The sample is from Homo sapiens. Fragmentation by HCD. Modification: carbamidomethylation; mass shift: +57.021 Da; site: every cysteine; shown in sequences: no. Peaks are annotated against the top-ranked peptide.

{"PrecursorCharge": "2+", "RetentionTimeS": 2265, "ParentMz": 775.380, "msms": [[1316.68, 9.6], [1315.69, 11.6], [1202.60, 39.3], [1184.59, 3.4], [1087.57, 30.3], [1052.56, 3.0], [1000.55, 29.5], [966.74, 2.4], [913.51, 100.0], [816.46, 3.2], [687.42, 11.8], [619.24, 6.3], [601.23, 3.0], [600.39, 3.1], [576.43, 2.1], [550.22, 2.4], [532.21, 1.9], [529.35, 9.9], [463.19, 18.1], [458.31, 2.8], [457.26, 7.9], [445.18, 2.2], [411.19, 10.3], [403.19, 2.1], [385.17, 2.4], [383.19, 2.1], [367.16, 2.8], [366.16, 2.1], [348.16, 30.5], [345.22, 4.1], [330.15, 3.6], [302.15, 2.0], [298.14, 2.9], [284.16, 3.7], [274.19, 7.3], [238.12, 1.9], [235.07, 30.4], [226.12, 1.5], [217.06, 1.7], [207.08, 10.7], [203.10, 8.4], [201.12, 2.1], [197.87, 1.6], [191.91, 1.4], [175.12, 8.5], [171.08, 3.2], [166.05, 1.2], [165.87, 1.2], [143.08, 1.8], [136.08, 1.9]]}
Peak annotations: 175.12 = y_1, 274.19 = y_2, 345.22 = y_3, 458.31 = y_4, 529.35 = y_5, 600.39 = y_6, 687.42 = y_7, 816.46 = y_8, 913.51 = y_9, 457.26 = y_9^2, 1000.55 = y_10, 1087.57 = y_11, 1202.60 = y_12, 1315.69 = y_13, 235.07 = b_2, 348.16 = b_3, 463.19 = b_4, 550.22 = b_5, 1184.59 = y_12-18, 171.08 = b_2-64, 217.06 = b_2-18, 284.16 = b_3-64, 330.15 = b_3-18, 445.18 = b_4-18, 532.21 = b_5-18, 619.24 = b_6-18, 207.08 = a_2, 143.08 = internal AA, 201.12 = internal SL, 385.17 = internal PESA, 403.19 = internal SLDS
Top candidate: M[Oxidation]SLDSSPESAALAVR
Posterior probability: 99%
Molecular formula: C63H108N18O25S; Theoretical neutral mass: 1548.7454 Da; Share of listed intensity explained: 87%; Backbone bonds with an ion: 13 of 14; Protein match: 1-acylglycerol-3-phosphate O-acyltransferase PNPLA3 (PNPLA3, Q9NST1); Protein positions: 281-295; Observed mass: 1548.745 Da; Residues whose order the peaks leave open: M1-S2